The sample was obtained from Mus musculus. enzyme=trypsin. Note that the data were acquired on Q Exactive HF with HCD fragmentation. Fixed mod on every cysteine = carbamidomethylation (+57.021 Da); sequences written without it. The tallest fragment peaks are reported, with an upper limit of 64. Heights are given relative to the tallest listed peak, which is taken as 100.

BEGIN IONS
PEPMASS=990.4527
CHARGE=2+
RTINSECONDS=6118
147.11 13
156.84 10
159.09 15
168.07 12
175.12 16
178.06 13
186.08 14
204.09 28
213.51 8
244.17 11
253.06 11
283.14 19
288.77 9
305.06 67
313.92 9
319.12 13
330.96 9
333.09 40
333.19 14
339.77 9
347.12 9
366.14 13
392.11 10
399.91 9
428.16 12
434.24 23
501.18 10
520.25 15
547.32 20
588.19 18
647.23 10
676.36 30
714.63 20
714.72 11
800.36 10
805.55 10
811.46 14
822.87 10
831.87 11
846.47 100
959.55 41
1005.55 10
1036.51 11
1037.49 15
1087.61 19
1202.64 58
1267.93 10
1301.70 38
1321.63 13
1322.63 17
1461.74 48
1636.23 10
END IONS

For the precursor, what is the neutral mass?
The m/z less the proton mass (1.00728), all multiplied by 2, is 1978.891 Da.

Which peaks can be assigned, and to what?
159.09 is imm(W), 175.12 is y(1), 319.12 is internal CW-CO, 333.09 is b(3), 333.19 is y(3), 347.12 is internal CW, 434.24 is y(4), 547.32 is y(5), 676.36 is y(6), 846.47 is y(8), 959.55 is y(9), 1087.61 is y(10), 1202.64 is y(11), 1301.70 is y(12), 1461.74 is y(13)

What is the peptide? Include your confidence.
- GDCWCVDQLGLELTGTR 99%

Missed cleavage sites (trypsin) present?
Zero missed sites.

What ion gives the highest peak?
The peak at m/z 846.47 comes from y(8), that is, the last 8 residues (GLELTGTR), charge 1+.